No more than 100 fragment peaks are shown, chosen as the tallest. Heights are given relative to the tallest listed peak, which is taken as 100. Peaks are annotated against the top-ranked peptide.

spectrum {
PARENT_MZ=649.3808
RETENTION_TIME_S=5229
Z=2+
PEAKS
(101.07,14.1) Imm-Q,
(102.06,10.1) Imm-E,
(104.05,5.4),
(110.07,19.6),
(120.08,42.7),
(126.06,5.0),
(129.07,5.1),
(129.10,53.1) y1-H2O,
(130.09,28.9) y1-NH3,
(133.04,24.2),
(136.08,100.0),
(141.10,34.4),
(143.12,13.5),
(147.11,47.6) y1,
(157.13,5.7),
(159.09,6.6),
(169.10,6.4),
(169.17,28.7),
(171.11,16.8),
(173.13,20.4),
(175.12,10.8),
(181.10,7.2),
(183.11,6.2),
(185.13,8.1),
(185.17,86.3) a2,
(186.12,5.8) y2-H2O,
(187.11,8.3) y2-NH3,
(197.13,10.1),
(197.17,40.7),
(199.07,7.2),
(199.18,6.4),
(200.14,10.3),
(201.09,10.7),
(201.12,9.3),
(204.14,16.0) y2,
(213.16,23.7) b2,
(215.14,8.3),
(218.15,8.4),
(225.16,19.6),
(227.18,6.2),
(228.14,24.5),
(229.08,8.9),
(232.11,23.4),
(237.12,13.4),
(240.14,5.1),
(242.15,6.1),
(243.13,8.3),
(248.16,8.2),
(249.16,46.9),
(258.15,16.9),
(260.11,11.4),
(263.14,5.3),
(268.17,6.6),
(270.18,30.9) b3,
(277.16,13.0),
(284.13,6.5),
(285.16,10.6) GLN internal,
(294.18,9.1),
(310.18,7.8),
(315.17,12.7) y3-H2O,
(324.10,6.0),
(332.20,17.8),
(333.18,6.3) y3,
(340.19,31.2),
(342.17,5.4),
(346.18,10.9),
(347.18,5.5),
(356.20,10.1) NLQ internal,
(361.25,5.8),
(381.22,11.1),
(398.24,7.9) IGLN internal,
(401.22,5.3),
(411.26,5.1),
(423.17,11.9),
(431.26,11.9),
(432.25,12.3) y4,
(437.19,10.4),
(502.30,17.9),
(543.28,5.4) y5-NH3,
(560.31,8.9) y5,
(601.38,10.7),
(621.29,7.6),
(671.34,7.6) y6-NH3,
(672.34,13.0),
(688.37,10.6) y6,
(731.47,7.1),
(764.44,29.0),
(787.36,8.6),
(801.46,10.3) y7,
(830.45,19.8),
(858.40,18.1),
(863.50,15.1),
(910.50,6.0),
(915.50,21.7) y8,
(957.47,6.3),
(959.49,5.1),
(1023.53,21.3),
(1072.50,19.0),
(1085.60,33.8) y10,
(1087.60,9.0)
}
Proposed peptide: VIGLNLQQVEGK - 0.99
Modifications: none; Explained intensity: 31%; Cleavages seen: 10 of 11; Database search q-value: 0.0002; Organism: Candida albicans; Neutral mass: 1296.747 Da; Order not fixed by the main ion series: V1-I2
Probable co-eluting peptide: LYC[Carbamidomethyl]VYVAVGQK, charge 2, m/z 650.34; its peaks: b2 277.16, y3 332.20, y4 431.26, b3 437.19, y5 502.30, y7 764.44, y8 863.50, y9 1023.53

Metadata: The sample comes from Candida albicans. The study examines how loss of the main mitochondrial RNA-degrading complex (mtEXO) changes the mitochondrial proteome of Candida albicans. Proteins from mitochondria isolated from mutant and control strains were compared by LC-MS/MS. Recorded for this sample: material: isolated mitochondria; extract: FASP trypsin digest. Protein cleavage by trypsin. The fragmentation method was HCD, and the measurements were made on LTQ Orbitrap Elite.